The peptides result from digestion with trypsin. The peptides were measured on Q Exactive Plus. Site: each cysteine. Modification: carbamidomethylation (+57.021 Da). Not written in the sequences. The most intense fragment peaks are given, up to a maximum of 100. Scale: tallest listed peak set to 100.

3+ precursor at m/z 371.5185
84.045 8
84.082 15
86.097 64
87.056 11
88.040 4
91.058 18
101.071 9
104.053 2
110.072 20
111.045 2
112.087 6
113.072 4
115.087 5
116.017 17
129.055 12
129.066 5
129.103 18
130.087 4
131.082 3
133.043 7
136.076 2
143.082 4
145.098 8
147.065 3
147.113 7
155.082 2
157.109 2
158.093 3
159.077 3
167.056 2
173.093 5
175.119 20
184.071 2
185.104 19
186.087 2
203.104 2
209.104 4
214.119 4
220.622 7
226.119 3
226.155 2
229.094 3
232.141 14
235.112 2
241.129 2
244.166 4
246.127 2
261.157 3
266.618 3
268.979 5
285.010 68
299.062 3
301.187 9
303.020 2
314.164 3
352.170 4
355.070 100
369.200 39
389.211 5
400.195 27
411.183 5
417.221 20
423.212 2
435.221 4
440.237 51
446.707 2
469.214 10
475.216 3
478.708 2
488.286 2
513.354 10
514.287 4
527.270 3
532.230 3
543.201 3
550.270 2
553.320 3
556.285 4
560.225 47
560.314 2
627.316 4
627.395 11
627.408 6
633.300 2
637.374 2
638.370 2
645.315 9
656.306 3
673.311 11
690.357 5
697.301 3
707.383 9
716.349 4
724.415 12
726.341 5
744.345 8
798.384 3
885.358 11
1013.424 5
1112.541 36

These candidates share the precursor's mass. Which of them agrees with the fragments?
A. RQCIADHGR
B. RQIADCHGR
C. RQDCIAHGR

Option C.

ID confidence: 0.99
Labelled peaks:
Imm-Q-NH3	84.045
Imm-L/I	86.097
Imm-D	88.040
Imm-Q	101.071
Imm-H	110.072
Imm-R-NH3	112.087
Imm-C(cam)	133.043
y1-H2O	157.109
y1-NH3	158.093
y1	175.119
y3(2+)	185.104
y4(2+)	220.622
y2	232.141
y3-NH3	352.170
y3	369.200
b3	400.195
y4-NH3	423.212
y4	440.237
a4	532.230
b4-NH3	543.201
y5	553.320
b4	560.225
a5	645.315
b5	673.311
a6	716.349
b6-H2O	726.341
b6	744.345
precursor	1112.541